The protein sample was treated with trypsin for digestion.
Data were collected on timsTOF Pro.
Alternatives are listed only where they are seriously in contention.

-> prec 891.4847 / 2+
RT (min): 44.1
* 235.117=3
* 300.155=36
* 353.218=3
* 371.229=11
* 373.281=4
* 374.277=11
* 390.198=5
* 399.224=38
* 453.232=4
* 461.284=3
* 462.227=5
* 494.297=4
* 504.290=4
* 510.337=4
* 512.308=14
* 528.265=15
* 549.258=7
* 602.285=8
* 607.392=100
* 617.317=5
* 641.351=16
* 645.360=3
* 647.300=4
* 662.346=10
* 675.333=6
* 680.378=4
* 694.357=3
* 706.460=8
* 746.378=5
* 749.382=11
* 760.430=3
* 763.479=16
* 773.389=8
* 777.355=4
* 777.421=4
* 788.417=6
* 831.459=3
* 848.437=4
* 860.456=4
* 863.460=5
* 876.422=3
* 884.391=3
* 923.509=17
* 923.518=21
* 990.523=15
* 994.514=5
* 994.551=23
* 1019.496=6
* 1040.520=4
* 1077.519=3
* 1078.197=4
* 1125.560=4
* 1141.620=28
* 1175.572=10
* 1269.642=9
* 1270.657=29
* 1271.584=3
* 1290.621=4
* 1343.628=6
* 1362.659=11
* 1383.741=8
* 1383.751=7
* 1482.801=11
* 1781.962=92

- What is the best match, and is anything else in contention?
  GLEVIEFAC[Carbamidomethyl]GVPHLLK [very high]

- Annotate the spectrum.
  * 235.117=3 [int(PH)]
* 300.155=36 [b(3)]
* 353.218=3 [?]
* 371.229=11 [a(4)]
* 373.281=4 [y(3)]
* 374.277=11 [?]
* 390.198=5 [?]
* 399.224=38 [b(4)]
* 453.232=4 [?]
* 461.284=3 [int(PHLL)]
* 462.227=5 [?]
* 494.297=4 [b(5)-H2O]
* 504.290=4 [?]
* 510.337=4 [y(4)]
* 512.308=14 [b(5)]
* 528.265=15 [?]
* 549.258=7 [?]
* 602.285=8 [?]
* 607.392=100 [y(5)]
* 617.317=5 [?]
* 641.351=16 [b(6)]
* 645.360=3 [?]
* 647.300=4 [?]
* 662.346=10 [?]
* 675.333=6 [?]
* 680.378=4 [?]
* 694.357=3 [?]
* 706.460=8 [y(6)]
* 746.378=5 [?]
* 749.382=11 [?]
* 760.430=3 [?]
* 763.479=16 [y(7)]
* 773.389=8 [?]
* 777.355=4 [?]
* 777.421=4 [?]
* 788.417=6 [b(7)]
* 831.459=3 [?]
* 848.437=4 [?]
* 860.456=4 [?]
* 863.460=5 [?]
* 876.422=3 [?]
* 884.391=3 [?]
* 923.509=17 [y(8)]
* 923.518=21 [?]
* 990.523=15 [?]
* 994.514=5 [?]
* 994.551=23 [y(9)]
* 1019.496=6 [b(9)]
* 1040.520=4 [?]
* 1077.519=3 [?]
* 1078.197=4 [?]
* 1125.560=4 [?]
* 1141.620=28 [y(10)]
* 1175.572=10 [b(11)]
* 1269.642=9 [?]
* 1270.657=29 [y(11)]
* 1271.584=3 [?]
* 1290.621=4 [?]
* 1343.628=6 [?]
* 1362.659=11 [?]
* 1383.741=8 [y(12)]
* 1383.751=7 [?]
* 1482.801=11 [y(13)]
* 1781.962=92 [prec]

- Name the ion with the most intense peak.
  The annotation at m/z 607.392 is y(5), which stands for the last 5 residues (PHLLK), charge 1+.

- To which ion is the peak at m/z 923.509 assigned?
  m/z 923.509 = y(8); the last 8 residues (CGVPHLLK), charge 1+.